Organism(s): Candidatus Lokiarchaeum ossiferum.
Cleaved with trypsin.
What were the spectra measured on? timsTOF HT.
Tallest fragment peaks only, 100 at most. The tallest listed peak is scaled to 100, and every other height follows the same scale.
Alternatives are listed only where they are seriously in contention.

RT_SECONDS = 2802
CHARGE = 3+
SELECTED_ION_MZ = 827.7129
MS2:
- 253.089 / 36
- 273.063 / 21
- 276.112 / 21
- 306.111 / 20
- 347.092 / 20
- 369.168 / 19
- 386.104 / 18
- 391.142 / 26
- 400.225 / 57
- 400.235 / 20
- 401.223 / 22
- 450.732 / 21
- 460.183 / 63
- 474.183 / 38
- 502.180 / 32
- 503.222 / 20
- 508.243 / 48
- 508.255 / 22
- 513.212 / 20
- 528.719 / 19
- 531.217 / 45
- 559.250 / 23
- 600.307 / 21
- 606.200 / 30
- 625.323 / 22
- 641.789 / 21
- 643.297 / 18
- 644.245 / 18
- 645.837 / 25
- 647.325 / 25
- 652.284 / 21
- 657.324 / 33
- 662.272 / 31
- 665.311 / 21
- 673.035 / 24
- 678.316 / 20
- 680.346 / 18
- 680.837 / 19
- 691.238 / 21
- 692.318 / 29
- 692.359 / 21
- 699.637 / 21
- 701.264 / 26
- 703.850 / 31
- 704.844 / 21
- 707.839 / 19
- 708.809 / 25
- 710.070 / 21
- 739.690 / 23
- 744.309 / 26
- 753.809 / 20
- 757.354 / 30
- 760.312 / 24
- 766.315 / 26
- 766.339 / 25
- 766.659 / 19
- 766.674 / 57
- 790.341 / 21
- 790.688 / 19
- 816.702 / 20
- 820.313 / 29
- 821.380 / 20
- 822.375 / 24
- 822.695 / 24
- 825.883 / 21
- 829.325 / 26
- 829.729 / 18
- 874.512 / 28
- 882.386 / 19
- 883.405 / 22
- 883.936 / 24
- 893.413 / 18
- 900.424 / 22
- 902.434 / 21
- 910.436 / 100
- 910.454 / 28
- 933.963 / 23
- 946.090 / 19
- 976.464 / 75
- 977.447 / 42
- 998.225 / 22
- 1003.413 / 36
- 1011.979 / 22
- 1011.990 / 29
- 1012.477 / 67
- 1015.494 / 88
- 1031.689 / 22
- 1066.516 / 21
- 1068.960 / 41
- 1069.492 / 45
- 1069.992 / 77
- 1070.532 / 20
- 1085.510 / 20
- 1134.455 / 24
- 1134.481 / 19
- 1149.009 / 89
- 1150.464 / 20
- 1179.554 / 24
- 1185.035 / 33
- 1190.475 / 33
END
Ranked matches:
#1 IAC[+57.0215]DAMGINEDIYN[+0.9840]YLSHPQR | possible
#2 IAC[+57.0215]DAMGINEDIYNYLSHPQ[+0.9840]R | unlikely
Labelled peaks (best match):
  400.235 y3
  450.732 y7++
  460.183 b4
  508.255 y8++
  513.212 b5-H2O
  531.217 b5
  644.245 b6-H2O
  662.272 b6
  701.264 b7-H2O
  703.850 y11++
  766.339 y19+++
  766.674 y19+++ iso1
  910.436 y15++
  1015.494 y8
  1149.009 y19++
  1190.475 b11